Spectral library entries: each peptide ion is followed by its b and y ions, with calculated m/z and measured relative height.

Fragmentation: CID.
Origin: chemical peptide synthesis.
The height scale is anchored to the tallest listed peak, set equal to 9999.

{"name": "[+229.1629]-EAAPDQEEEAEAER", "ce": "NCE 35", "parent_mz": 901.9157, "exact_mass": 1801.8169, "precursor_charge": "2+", "data": [[359.213,3000,"b1"],[375.199,1200,"y3"],[430.250,4099,"b2"],[501.287,6601,"b3"],[504.241,200,"y4"],[575.278,2199,"y5"],[598.340,200,"b4"],[651.776,200,"y11++"],[687.294,100,"y12++"],[704.321,1600,"y6"],[713.367,8500,"b5"],[833.364,1800,"y7"],[841.425,900,"b6"],[962.406,500,"y8"],[970.468,1500,"b7"],[1090.465,6401,"y9"],[1099.510,1600,"b8"],[1205.492,500,"y10"],[1228.553,2300,"b9"],[1299.590,800,"b10"],[1302.544,9999,"y11"],[1373.582,2400,"y12"],[1428.633,1899,"b11"],[1444.619,2900,"y13"],[1499.670,500,"b12"],[1628.713,1700,"b13"]]}

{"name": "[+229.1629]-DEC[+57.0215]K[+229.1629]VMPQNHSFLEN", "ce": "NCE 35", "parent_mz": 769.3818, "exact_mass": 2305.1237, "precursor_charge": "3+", "data": [[345.197,909,"b1"],[474.240,606,"b2"],[496.268,606,"b4++"],[522.256,303,"y4"],[545.802,3332,"b5++"],[609.288,303,"y5"],[611.322,9999,"b6++"],[723.878,3029,"b8++"],[746.347,909,"y6"],[780.899,5151,"b9++"],[836.938,303,"y12++"],[849.429,6057,"b10++"],[860.390,303,"y7"],[892.945,2727,"b11++"],[966.479,1817,"b12++"],[981.474,1212,"y14++"],[1023.021,909,"b13++"],[1085.501,1514,"y9"],[1087.542,909,"b14++"],[1221.637,606,"b6"]]}

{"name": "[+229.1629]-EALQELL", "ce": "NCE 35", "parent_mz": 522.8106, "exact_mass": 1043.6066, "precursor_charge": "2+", "data": [[245.186,5293,"y2"],[359.213,1176,"b1"],[374.229,588,"y3"],[671.393,1765,"b4"],[800.435,9999,"b5"],[913.519,1176,"b6"]]}